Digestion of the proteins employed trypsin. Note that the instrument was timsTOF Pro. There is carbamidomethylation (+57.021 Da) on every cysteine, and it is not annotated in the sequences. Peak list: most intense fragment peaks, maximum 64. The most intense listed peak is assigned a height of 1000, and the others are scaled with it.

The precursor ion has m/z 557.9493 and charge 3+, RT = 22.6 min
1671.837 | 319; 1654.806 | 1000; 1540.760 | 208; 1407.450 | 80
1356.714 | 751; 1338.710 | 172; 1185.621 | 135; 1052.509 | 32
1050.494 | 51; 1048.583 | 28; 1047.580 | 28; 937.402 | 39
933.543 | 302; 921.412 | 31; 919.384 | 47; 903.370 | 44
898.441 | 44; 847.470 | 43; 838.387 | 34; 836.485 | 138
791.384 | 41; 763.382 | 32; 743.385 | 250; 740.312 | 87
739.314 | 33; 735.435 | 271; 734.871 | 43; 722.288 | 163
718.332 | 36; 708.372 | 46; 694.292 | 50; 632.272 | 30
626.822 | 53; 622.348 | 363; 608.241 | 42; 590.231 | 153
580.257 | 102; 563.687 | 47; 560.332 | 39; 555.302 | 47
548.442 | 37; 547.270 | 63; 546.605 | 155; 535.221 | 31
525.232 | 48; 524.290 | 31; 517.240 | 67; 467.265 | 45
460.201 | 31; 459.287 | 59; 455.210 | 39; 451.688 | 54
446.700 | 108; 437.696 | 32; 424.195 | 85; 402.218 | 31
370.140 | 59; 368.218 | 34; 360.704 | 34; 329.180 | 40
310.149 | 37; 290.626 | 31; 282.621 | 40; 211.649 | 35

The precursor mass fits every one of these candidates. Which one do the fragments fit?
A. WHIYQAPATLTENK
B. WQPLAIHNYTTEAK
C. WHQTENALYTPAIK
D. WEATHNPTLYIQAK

D fits best.

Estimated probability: 0.99
Peak identities: 310.149 int. ATH, 329.180 y3-NH3, 368.218 y6++, 459.287 y4, 460.201 b8-H2O++, 467.265 y8++, 517.240 b9-NH3++, 524.290 y9++, 622.348 y5, 722.288 b6-NH3, 734.871 y13-NH3++, 735.435 y6, 739.314 b6, 743.385 y13++, 763.382 b13++, 836.485 y7, 919.384 b8-H2O, 933.543 y8, 937.402 b8, 1047.580 y9, 1048.583 y9 isotope, 1050.494 b9, 1338.710 y12-H2O, 1356.714 y12, 1671.837 precursor